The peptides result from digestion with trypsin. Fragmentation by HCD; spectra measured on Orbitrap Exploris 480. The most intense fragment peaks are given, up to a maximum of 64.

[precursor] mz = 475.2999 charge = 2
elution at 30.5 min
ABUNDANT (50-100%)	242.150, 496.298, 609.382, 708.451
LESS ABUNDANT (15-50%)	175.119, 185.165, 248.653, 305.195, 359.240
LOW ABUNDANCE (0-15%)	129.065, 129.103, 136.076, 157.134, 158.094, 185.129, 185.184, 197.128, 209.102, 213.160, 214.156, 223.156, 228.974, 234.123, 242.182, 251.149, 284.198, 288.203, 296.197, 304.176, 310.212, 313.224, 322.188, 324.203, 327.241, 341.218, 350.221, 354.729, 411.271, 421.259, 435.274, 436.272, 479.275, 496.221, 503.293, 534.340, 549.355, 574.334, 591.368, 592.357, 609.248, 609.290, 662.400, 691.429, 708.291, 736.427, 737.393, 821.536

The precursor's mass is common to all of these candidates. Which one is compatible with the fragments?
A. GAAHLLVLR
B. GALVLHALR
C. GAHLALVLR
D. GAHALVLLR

B fits best. Matched ions (b and y): 6 for A, 15 for B, 6 for C and 6 for D.

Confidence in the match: high
Peak assignments:
y_5: 609.382
y_4: 496.298
b_3: 242.150
y_6: 708.451
y_4^2: 248.653
y_3: 359.240
internal LV-CO: 185.165
y_1: 175.119
y_5^2: 305.195
b_4: 341.218
y_7: 821.536
y_7^2: 411.271
a_4: 313.224
y_6^2: 354.729
internal LV: 213.160
b_2: 129.065
internal LHA: 322.188
internal LH: 251.149
y_4-NH3: 479.275
y_5-NH3: 592.357
y_2: 288.203
internal HA: 209.102
internal AL: 185.129
internal AL-CO: 157.134
internal VLHA: 421.259
a_3: 214.156
y_6-NH3: 691.429
b_7: 662.400
internal LH-CO: 223.156
internal VLH: 350.221
y_1-NH3: 158.094
internal ALV: 284.198
internal LHAL: 435.274